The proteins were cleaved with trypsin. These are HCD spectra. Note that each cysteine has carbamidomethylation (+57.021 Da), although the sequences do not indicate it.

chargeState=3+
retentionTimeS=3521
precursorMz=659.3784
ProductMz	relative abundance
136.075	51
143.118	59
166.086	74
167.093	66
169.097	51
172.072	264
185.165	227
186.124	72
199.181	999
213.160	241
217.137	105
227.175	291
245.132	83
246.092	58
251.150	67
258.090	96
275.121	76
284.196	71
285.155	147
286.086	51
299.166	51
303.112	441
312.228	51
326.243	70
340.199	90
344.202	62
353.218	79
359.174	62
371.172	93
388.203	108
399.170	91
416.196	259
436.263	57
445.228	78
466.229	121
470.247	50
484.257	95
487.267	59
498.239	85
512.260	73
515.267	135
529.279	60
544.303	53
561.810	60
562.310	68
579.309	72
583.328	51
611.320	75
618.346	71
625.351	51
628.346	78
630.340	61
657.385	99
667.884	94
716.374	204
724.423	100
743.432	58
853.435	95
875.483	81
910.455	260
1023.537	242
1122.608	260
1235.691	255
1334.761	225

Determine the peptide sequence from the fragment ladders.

Charge 3+ and m/z 659.3784 put the neutral mass of the precursor at 1975.113 Da.

y ladder, read from the C-terminal end, beginning with water plus a proton (19.018):
y1 166.086: +147.068 = F
y? 466.229: +300.143 = a gap (residues unknown)
y? 579.309: +113.080 = L/I
y? 716.374: +137.065 = H
y? 853.435: +137.061 = H
y? 910.455: +57.020 = G
y? 1023.537: +113.082 = L/I
y? 1122.608: +99.071 = V
y? 1235.691: +113.083 = L/I
y? 1334.761: +99.070 = V
Interval from the last y ion to the full peptide (MH+): 641.36 = a gap (residues unknown)

b ions, from the N-terminus, starting at a proton (1.007):
b2 227.175: +226.168 = maybe L/I + L/I
b3 284.196: +57.021 = G
b5 529.279: +245.083 = a mass that would fit M + N

Across the two ladders, b 529.279 to the complement of y 1334.761: 113.09 = L/I

Sequence with mass gaps: {226.168}G{245.083}LVLVLGHHL{300.143}F. Read L as L or I.

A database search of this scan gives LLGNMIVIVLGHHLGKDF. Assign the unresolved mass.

- LL: calculated 226.168, observed 226.168
- NM: calculated 245.083, observed 245.083
- GKD: calculated 300.143, observed 300.143
The whole peptide comes to 1975.108 Da, against 1975.113 measured.

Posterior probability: 99%
Assignments:
166.086	y1
466.229	y4
579.309	y5
716.374	y6
853.435	y7
910.455	y8
1023.537	y9
1122.608	y10
561.810	y10++
1235.691	y11
618.346	y11++
1334.761	y12
667.884	y12++
724.423	y13++
875.483	y16++
227.175	b2
284.196	b3
529.279	b5
512.260	b5-NH3
199.181	a2
172.072	internal-GN
185.165	internal-IV-CO
186.124	internal-GK
213.160	internal-IV
217.137	internal-MI-CO
245.132	internal-MI
246.092	internal-NM
251.150	internal-HL
285.155	internal-LGN
303.112	internal-GNM
312.228	internal-VIV
326.243	internal-IVI
344.202	internal-MIV
359.174	internal-NMI
416.196	internal-LGNM
445.228	internal-LGHH
562.310	y10++ 13C